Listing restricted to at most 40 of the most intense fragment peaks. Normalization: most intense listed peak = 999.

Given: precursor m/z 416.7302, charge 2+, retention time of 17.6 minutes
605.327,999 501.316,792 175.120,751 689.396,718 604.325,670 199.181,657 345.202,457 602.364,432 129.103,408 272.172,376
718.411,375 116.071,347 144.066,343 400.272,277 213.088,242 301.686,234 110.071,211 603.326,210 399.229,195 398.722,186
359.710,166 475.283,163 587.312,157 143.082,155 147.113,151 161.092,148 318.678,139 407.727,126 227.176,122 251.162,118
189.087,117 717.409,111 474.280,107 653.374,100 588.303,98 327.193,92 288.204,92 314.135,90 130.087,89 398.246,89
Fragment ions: a1 (116.071) | b1 (144.066) | internal-ST-CO (161.092) | y1 (175.120) | internal-ST (189.087) | b2-H2O (213.088) | y4++ (251.162) | y2 (272.172) | y5++ (301.686) | b3-H2O (314.135) | y6++ (345.202) | y3 (400.272) | prec-H2O++ (407.727) | y4 (501.316) | y5 (602.364) | y6 (689.396)
Assignment: [Acetyl]-TSTTKPR [confident]
Matched intensity: 49%
Cleavages seen: 6 of 6
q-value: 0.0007
Observed mass: 831.446 Da

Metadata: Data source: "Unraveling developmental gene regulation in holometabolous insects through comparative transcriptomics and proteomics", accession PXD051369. In terms of species, the sample is from Bombyx mori. The digest was prepared with trypsin. Acquisition details: instrument Orbitrap Exploris 480, fragmentation HCD.